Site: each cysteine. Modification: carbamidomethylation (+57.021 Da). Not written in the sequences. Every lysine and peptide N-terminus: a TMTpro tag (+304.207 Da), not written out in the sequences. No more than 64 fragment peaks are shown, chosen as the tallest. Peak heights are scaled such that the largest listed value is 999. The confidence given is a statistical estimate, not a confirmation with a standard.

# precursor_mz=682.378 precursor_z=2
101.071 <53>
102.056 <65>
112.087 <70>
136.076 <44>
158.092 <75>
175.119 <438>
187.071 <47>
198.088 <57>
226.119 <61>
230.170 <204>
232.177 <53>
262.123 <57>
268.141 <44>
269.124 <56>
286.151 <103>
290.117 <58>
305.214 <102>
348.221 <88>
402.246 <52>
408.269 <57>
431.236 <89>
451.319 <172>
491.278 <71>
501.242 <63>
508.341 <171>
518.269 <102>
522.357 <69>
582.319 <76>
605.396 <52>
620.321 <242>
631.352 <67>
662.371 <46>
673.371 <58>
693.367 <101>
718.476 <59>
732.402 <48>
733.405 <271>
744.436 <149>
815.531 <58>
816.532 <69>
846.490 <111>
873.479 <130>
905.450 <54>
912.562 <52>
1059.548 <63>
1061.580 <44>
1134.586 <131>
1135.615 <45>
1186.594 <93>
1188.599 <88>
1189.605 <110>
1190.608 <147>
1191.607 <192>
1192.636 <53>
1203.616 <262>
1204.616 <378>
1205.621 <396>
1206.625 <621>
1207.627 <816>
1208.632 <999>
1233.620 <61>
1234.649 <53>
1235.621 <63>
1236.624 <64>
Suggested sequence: GEEIISGAQR (prob. 99%)
Mods: only the fixed ones
Molecular formula: C51[13C]7H99N15[15N]2O20
Calculated mass: 1362.7428 Da
Intensity explained: 26%
Stretches of unproven order: G1-E2, G7-A8
Explained peaks:
m/z 175.119: y1
m/z 733.405: b4
m/z 620.321: b3
m/z 744.436: y7
m/z 873.479: y8
m/z 846.490: b5
m/z 286.151: y2-NH3
m/z 305.214: cleaved tag
m/z 518.269: y5
m/z 431.236: y4
m/z 158.092: y1-NH3
m/z 491.278: b2
m/z 112.087: Imm-R-NH3
m/z 631.352: y6
m/z 102.056: Imm-E
m/z 501.242: y5-NH3
m/z 673.371: prec-H2O 2+
m/z 101.071: Imm-Q
m/z 1061.580: b8

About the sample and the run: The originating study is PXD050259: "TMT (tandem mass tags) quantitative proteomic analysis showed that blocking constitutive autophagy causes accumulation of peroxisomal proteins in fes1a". Source species: Arabidopsis thaliana. Recorded for this sample: material: seedlings; medium: MS solid medium. The proteins were cleaved with trypsin. Mass spectrometer: Q Exactive HF. Fragmentation method: HCD.